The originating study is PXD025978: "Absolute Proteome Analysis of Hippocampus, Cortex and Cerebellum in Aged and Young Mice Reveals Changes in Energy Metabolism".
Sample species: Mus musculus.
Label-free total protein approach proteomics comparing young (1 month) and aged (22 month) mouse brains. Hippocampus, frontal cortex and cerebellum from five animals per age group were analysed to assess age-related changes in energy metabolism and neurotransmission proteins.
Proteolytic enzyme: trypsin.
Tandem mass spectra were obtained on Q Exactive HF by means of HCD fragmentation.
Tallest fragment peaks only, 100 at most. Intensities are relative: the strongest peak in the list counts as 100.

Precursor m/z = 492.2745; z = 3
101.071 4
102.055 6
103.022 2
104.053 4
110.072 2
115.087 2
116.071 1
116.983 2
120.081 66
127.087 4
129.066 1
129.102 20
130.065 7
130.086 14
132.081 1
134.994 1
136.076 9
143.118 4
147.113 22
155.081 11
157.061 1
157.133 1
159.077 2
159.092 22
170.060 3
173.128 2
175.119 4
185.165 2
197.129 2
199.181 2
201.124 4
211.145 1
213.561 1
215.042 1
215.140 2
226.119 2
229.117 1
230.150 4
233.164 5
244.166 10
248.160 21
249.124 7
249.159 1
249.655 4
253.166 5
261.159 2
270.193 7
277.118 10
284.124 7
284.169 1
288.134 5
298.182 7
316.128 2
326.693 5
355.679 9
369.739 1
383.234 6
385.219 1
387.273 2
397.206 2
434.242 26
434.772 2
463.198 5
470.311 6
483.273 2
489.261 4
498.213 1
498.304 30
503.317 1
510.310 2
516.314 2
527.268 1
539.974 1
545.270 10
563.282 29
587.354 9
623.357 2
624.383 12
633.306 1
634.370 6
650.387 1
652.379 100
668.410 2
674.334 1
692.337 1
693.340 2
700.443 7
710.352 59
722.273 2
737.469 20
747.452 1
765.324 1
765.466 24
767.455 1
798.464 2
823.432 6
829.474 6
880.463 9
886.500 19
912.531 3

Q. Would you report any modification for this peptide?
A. None to report.

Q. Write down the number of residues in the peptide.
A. A total of 12 residues.

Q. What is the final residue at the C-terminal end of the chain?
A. Lysine [K].

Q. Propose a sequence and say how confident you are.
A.
- IRVEPGLFEWTK 99%

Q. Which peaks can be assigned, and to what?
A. 147.11: y1, 248.16: y2, 434.24: y3, 563.28: y4, 710.35: y5, 355.68: y5++, 823.43: y6, 880.46: y7, 489.26: y8++, 270.19: b2, 498.30: b4, 249.66: b4++, 298.18: b5++, 652.38: b6, 326.69: b6++, 765.47: b7, 383.23: b7++, 912.53: b8, 129.10: y1-H2O, 130.09: y1-NH3, 230.15: y2-H2O, 116.07: y2-NH3++, 545.27: y4-H2O, 692.34: y5-H2O, 253.17: b2-NH3, 127.09: b2-NH3++, 634.37: b6-H2O, 747.45: b7-H2O, 470.31: a4, 624.38: a6, 737.47: a7, 155.08: internal-PG, 201.12: internal-VE-CO, 229.12: internal-VE, 233.16: internal-LF-CO, 249.12: internal-FE-CO, 261.16: internal-LF, 277.12: internal-FE, 284.12: internal-EPG, 288.13: internal-WT, 316.13: internal-EW, 385.22: internal-RVE, 397.21: internal-EPGL, 463.20: internal-FEW, 102.06: immonium E, 120.08: immonium F, 159.09: immonium W

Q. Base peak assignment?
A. The ion b6 accounts for m/z 652.379: the first 6 residues (IRVEPG), charge 1+.